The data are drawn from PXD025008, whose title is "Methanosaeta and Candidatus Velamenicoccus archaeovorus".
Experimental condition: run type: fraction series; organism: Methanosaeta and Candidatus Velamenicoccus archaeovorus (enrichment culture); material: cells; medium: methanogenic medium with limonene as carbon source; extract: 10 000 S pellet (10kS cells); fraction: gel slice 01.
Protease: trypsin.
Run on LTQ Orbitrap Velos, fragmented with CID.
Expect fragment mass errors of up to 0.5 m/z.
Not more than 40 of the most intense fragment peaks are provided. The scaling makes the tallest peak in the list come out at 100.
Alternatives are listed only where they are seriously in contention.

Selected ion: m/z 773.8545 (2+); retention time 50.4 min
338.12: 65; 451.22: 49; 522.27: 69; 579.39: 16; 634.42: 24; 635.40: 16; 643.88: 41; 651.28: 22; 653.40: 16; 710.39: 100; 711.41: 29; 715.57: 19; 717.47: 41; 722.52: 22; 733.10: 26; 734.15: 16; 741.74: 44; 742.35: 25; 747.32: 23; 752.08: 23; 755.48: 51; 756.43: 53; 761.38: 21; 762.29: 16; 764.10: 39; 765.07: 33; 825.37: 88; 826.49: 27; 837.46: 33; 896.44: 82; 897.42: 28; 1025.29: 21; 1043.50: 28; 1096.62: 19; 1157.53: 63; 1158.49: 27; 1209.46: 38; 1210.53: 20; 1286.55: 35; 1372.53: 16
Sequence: LFENM[Oxidation]ADGMAIYR
Est. probability: 0.99
Other contenders: none found
Mods: oxidation on M5; Molecular formula: C67H103N17O21S2; Calculated monoisotopic mass: 1545.6956 Da; Matched intensity: 67%; Bonds covered: 12 of 12; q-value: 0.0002; Observed mass: 1545.694 Da; Order not fixed by the main ion series: none
Marked peaks: 710.39 = y6, 825.37 = y7, 896.44 = y8, 522.27 = y4, 338.12 = y2, 1157.53 = y10, 451.22 = y3, 717.47 = y12^2, 643.88 = y11^2, 1209.46 = b11, 1286.55 = y11, 837.46 = b7, 711.41 = y6 isotope, 897.42 = y8 isotope, 1043.50 = y9, 826.49 = y7 isotope, 1158.49 = y10 isotope, 651.28 = b5, 1025.29 = b9, 1210.53 = b11 isotope, 579.39 = y10^2, 653.40 = y5, 1372.53 = b12